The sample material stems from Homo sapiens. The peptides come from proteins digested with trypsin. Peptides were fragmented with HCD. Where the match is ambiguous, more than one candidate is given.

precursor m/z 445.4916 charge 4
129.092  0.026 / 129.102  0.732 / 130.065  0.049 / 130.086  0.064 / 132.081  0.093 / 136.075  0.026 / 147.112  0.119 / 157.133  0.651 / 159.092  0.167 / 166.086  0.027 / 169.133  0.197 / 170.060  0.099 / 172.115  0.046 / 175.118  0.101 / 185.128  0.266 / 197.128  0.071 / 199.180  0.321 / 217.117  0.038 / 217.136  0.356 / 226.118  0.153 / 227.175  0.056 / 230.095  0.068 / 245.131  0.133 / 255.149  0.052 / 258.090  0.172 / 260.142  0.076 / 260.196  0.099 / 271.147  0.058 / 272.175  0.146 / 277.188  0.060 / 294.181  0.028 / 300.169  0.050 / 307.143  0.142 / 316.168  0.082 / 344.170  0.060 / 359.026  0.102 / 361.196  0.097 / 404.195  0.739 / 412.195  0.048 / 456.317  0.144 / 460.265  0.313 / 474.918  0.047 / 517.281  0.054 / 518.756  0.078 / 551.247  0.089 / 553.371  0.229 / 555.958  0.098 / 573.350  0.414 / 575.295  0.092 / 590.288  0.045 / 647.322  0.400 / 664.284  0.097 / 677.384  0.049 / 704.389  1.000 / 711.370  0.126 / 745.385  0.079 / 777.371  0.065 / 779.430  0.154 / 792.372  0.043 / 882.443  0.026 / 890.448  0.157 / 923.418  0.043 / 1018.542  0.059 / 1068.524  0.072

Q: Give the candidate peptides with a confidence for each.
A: {"LLMKPQWHDLLPC[+57.0215]K": "99%"}

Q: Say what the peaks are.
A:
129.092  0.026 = n/a / 129.102  0.732 = y(1)-H2O / 130.065  0.049 = n/a / 130.086  0.064 = y(1)-NH3 / 132.081  0.093 = n/a / 136.075  0.026 = n/a / 147.112  0.119 = y(1) / 157.133  0.651 = n/a / 159.092  0.167 = Imm-W / 166.086  0.027 = n/a / 169.133  0.197 = n/a / 170.060  0.099 = n/a / 172.115  0.046 = n/a / 175.118  0.101 = n/a / 185.128  0.266 = n/a / 197.128  0.071 = n/a / 199.180  0.321 = a(2) / 217.117  0.038 = n/a / 217.136  0.356 = n/a / 226.118  0.153 = n/a / 227.175  0.056 = b(2) / 230.095  0.068 = n/a / 245.131  0.133 = n/a / 255.149  0.052 = n/a / 258.090  0.172 = n/a / 260.142  0.076 = n/a / 260.196  0.099 = n/a / 271.147  0.058 = n/a / 272.175  0.146 = n/a / 277.188  0.060 = n/a / 294.181  0.028 = n/a / 300.169  0.050 = n/a / 307.143  0.142 = y(2) / 316.168  0.082 = n/a / 344.170  0.060 = n/a / 359.026  0.102 = n/a / 361.196  0.097 = n/a / 404.195  0.739 = y(3) / 412.195  0.048 = internal PQW / 456.317  0.144 = n/a / 460.265  0.313 = n/a / 474.918  0.047 = n/a / 517.281  0.054 = y(4) / 518.756  0.078 = n/a / 551.247  0.089 = n/a / 553.371  0.229 = n/a / 555.958  0.098 = y(13)^3+ / 573.350  0.414 = n/a / 575.295  0.092 = b(9)^2+ / 590.288  0.045 = y(9)-NH3^2+ / 647.322  0.400 = y(10)^2+ / 664.284  0.097 = internal PQWHD / 677.384  0.049 = n/a / 704.389  1.000 = n/a / 711.370  0.126 = y(11)^2+ / 745.385  0.079 = y(6) / 777.371  0.065 = n/a / 779.430  0.154 = n/a / 792.372  0.043 = n/a / 882.443  0.026 = y(7) / 890.448  0.157 = n/a / 923.418  0.043 = n/a / 1018.542  0.059 = n/a / 1068.524  0.072 = y(8)

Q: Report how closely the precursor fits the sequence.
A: Compared with the calculated m/z (445.4916), the error amounts to +0.1 ppm.

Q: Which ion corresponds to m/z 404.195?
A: m/z 404.195 corresponds to y(3), i.e. the last 3 residues (PCK), charge 1+.